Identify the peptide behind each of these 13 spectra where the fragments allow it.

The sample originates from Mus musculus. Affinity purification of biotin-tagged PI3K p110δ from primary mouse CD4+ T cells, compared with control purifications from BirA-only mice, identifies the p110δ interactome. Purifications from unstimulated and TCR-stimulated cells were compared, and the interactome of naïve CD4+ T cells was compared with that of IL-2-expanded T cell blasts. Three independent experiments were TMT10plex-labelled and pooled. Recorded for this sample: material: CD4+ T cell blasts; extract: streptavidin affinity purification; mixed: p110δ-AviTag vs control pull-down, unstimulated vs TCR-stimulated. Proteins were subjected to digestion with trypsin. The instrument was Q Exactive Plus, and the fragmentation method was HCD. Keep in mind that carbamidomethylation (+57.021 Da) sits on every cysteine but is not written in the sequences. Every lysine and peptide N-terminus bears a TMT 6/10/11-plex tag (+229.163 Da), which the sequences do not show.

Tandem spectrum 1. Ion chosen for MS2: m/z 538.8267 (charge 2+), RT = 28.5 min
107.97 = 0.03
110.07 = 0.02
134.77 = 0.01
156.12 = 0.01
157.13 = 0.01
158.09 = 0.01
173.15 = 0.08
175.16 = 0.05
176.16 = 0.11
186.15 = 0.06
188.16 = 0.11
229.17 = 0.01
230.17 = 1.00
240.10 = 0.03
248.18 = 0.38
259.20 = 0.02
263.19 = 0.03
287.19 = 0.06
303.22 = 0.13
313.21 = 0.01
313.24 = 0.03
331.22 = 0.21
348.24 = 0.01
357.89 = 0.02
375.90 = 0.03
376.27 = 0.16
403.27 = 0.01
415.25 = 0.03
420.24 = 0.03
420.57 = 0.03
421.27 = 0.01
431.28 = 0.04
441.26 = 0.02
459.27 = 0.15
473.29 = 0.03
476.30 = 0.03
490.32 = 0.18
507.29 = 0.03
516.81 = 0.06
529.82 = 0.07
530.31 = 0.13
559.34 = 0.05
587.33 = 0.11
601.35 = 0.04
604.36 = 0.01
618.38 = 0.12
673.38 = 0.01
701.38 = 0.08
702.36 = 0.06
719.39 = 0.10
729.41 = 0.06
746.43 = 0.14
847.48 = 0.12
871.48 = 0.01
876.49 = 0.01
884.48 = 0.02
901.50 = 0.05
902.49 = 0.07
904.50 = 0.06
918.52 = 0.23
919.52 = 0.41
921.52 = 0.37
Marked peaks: 376.27 y1, 490.32 y3, 604.36 y4, 287.19 b1, 473.29 b3, 587.33 b4, 701.38 b6, 259.20 a1, 559.34 a4, 673.38 a6, 529.82 precursor-H2O++, 530.31 precursor-NH3++, 230.17 cleaved tag
Candidates, best first:
#1 GSVNGGK (possible)

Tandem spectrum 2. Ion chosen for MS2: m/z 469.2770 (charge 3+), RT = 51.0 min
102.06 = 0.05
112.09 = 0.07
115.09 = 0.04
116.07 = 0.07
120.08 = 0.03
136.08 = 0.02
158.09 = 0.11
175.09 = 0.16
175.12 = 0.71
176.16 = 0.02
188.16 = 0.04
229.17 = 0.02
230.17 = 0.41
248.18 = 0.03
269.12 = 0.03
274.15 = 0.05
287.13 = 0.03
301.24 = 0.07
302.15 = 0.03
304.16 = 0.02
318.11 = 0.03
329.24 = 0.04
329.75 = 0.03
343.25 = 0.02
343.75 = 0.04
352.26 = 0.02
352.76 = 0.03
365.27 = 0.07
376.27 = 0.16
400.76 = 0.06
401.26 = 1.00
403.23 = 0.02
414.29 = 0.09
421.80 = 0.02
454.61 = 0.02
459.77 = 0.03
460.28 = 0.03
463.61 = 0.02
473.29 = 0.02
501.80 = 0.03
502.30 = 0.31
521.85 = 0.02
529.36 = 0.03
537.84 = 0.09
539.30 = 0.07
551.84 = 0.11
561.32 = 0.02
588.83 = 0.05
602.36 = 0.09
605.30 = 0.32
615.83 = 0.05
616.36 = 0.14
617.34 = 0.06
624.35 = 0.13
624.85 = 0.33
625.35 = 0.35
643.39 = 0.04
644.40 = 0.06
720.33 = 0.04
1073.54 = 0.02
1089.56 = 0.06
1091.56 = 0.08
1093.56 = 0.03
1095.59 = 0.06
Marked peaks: no assignments
Candidates, best first: none found

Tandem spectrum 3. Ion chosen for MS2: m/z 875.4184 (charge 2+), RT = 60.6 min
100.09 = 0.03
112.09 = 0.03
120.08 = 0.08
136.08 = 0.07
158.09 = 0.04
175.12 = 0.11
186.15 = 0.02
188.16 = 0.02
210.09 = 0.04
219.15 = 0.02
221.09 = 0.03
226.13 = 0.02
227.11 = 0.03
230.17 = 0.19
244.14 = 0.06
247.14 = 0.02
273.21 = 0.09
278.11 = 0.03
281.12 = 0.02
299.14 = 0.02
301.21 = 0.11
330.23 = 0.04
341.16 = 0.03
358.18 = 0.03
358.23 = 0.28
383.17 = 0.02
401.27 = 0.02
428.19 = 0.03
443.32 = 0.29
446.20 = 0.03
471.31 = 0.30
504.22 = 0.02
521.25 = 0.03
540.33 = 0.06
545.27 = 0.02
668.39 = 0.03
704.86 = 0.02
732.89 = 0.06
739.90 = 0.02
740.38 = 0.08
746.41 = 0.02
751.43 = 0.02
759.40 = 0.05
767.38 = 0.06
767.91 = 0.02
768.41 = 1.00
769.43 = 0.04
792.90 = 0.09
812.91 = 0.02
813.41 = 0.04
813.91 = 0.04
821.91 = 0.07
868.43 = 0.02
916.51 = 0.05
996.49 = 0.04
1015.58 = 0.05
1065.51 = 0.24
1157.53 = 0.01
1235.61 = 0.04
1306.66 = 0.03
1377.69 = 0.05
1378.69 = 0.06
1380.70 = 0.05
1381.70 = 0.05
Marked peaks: no assignments
Candidates, best first: unknown

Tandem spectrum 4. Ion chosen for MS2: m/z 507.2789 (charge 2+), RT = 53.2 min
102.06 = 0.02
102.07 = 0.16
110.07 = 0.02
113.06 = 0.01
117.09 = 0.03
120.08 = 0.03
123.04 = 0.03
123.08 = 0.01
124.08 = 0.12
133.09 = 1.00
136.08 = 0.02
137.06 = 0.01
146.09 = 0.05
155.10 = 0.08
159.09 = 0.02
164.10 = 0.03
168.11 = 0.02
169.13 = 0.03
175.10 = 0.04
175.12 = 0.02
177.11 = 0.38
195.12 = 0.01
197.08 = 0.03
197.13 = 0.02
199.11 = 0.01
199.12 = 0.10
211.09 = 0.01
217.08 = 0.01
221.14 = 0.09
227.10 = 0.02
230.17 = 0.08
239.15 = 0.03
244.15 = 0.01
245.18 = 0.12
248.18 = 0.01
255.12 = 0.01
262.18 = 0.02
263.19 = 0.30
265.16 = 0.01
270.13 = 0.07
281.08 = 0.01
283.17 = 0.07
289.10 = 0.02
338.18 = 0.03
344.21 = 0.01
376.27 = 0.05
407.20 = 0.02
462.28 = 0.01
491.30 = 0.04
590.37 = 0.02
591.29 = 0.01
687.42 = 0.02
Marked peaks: no assignments
Candidates, best first: none found

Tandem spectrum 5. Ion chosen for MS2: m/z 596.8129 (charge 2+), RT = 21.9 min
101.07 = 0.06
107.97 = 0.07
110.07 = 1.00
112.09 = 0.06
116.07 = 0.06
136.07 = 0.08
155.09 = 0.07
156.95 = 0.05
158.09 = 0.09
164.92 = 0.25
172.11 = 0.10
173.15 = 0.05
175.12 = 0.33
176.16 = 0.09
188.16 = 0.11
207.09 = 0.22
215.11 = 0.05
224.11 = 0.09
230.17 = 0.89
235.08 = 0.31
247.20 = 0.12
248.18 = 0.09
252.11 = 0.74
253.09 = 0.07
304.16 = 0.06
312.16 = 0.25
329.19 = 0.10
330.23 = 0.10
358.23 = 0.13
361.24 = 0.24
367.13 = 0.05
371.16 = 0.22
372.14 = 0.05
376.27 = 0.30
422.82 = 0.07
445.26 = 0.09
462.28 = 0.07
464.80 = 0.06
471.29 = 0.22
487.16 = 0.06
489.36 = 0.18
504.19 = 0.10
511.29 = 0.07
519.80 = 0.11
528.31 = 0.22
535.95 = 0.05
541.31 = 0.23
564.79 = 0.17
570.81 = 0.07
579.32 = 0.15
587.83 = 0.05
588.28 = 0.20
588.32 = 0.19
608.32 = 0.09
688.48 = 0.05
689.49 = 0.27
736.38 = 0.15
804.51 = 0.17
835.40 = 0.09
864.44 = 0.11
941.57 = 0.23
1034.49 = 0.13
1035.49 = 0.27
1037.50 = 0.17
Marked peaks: 175.12 y1, 304.16 y2, 835.40 y7, 358.23 b1, 445.26 b2, 158.09 y1-NH3, 330.23 a1, 101.07 imm Q, 112.09 imm R-NH3, 230.17 cleaved tag
Candidates, best first:
#1 QSLMAEER (possible)

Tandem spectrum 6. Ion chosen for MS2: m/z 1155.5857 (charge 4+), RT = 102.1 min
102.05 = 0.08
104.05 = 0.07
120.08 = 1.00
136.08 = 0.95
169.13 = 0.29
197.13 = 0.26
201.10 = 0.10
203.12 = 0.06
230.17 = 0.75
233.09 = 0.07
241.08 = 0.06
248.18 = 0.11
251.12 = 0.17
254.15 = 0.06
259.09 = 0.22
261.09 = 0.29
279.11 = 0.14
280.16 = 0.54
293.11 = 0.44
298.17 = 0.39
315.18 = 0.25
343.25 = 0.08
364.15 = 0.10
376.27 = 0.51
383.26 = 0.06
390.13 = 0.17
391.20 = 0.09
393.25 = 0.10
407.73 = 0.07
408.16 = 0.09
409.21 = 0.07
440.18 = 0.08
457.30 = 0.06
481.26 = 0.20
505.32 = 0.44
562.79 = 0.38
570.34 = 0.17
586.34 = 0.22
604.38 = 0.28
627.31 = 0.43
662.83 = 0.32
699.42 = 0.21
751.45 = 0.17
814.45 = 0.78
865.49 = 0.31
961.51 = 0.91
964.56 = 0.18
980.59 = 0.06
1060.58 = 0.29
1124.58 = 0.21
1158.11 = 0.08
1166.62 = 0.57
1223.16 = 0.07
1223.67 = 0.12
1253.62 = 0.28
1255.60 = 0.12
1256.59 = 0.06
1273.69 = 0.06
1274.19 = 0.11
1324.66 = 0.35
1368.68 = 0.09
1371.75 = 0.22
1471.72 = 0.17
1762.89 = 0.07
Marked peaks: no assignments
Candidates, best first: unidentified

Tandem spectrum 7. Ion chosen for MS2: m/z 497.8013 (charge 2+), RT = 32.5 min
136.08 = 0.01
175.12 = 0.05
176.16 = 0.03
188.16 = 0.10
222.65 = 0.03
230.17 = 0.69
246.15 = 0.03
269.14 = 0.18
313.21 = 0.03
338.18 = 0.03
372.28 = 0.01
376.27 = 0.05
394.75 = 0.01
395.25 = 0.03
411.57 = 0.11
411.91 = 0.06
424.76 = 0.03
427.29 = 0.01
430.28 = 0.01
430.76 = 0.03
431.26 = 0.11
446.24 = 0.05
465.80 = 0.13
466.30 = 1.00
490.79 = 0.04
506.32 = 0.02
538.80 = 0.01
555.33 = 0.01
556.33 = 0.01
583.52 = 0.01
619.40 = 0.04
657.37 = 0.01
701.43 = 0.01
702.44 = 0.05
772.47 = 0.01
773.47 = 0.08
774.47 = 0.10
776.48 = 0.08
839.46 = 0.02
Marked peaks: no assignments
Candidates, best first: none found

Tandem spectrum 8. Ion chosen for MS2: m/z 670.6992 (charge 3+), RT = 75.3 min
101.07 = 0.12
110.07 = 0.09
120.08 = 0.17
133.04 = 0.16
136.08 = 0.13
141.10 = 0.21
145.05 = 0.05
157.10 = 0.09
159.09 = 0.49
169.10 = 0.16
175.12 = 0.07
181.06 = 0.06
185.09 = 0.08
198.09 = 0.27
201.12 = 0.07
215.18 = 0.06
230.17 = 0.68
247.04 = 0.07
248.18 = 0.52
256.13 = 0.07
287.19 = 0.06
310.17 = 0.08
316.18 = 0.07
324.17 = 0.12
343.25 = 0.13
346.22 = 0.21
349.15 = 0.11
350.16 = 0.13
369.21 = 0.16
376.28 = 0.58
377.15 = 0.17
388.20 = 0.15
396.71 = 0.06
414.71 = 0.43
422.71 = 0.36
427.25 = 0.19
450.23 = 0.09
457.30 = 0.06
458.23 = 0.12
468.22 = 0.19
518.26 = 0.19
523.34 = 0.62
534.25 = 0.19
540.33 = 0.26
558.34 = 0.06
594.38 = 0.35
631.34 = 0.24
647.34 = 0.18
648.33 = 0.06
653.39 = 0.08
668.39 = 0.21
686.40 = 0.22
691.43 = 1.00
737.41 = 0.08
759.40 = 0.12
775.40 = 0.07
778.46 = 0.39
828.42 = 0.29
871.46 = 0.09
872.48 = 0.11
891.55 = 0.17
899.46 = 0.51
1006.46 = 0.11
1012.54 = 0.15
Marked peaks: no assignments
Candidates, best first: unknown

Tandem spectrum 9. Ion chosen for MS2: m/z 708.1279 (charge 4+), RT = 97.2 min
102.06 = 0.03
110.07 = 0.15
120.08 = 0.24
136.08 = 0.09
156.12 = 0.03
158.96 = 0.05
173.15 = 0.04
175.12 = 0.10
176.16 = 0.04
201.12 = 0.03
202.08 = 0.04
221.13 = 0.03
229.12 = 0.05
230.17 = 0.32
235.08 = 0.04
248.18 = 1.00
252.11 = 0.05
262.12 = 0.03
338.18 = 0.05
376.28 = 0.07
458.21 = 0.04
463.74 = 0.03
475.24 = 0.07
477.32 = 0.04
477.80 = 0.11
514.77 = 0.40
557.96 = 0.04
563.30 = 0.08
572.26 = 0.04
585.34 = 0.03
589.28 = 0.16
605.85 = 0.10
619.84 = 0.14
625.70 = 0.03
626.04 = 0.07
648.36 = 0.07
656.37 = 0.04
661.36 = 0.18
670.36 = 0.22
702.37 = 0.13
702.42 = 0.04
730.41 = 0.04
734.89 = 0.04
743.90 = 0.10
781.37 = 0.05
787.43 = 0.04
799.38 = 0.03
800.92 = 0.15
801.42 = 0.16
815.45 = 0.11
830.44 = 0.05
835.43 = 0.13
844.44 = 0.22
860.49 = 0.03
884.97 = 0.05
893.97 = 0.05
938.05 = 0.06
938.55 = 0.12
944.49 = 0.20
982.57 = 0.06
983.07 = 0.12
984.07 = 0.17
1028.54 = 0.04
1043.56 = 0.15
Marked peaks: no assignments
Candidates, best first: no peptide assigned

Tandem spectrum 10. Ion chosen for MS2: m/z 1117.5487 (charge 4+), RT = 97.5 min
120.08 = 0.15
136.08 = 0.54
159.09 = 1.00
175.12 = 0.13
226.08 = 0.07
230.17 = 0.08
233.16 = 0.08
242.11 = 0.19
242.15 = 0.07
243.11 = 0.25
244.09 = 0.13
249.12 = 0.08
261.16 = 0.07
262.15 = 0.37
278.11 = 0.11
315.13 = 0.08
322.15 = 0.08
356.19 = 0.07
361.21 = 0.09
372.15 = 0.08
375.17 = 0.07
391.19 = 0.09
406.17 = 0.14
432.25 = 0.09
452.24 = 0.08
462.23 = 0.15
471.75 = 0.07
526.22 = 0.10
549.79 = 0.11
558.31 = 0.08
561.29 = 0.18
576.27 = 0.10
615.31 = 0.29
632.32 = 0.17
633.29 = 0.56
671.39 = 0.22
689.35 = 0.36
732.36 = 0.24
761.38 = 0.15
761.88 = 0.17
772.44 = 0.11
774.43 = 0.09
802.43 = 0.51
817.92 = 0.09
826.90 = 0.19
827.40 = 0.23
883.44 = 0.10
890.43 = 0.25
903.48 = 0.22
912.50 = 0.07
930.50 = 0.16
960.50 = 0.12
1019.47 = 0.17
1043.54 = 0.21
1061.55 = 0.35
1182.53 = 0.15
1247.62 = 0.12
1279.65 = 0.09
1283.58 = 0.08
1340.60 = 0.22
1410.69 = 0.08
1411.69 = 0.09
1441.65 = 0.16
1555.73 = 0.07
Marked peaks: no assignments
Candidates, best first: not identified

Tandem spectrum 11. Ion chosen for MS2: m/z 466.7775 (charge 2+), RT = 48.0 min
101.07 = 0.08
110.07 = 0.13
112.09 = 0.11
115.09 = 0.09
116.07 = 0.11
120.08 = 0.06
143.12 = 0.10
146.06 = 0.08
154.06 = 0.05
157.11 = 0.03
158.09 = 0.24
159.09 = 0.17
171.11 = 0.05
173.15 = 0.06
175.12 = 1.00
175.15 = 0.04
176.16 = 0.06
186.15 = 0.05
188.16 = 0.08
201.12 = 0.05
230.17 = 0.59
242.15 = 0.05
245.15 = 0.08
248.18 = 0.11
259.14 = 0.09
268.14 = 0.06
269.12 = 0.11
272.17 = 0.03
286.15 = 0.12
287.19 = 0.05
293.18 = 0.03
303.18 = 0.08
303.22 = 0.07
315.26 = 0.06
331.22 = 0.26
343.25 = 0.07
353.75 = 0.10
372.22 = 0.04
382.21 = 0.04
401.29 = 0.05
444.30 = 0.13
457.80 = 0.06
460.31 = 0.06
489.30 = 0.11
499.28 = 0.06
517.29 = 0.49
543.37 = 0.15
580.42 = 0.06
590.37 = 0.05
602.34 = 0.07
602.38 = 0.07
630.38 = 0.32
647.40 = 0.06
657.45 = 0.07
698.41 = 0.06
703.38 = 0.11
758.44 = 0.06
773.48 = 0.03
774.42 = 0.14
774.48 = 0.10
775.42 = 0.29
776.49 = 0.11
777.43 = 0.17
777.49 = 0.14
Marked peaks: no assignments
Candidates, best first: not identified

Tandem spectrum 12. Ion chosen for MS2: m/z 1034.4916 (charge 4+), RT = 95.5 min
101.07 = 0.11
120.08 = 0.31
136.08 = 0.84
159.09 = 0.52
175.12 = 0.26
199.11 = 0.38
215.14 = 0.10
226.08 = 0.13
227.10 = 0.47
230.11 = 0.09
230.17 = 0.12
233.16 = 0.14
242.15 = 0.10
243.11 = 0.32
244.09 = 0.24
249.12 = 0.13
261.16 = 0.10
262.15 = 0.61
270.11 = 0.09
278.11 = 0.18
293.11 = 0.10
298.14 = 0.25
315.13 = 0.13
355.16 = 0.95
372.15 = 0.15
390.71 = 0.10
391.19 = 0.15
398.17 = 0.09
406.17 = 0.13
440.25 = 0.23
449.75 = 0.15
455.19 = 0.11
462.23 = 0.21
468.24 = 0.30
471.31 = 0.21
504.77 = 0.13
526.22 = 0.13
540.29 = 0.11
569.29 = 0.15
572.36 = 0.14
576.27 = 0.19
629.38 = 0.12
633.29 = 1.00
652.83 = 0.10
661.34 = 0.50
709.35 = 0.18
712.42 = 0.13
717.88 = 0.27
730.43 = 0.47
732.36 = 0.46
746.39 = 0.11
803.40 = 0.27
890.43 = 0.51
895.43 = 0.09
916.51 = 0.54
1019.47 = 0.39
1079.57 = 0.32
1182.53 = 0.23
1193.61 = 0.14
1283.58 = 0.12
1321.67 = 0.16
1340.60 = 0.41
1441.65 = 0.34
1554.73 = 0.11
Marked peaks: no assignments
Candidates, best first: no confident match

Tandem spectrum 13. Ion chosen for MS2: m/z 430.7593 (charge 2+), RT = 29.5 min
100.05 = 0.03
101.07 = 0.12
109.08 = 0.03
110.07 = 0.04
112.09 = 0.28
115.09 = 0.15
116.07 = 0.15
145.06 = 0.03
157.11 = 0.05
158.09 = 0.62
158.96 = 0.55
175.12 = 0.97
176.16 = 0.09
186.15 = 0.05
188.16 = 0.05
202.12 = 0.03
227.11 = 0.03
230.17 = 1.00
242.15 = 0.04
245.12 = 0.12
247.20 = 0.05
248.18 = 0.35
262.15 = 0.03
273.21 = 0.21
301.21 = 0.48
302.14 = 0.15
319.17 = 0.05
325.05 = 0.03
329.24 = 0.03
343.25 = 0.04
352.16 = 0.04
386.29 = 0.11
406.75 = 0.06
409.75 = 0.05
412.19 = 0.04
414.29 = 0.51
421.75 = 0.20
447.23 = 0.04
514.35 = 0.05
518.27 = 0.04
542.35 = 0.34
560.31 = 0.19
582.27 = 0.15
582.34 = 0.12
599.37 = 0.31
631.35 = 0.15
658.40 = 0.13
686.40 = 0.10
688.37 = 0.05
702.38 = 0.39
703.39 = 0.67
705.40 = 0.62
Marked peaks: no assignments
Candidates, best first: no peptide assigned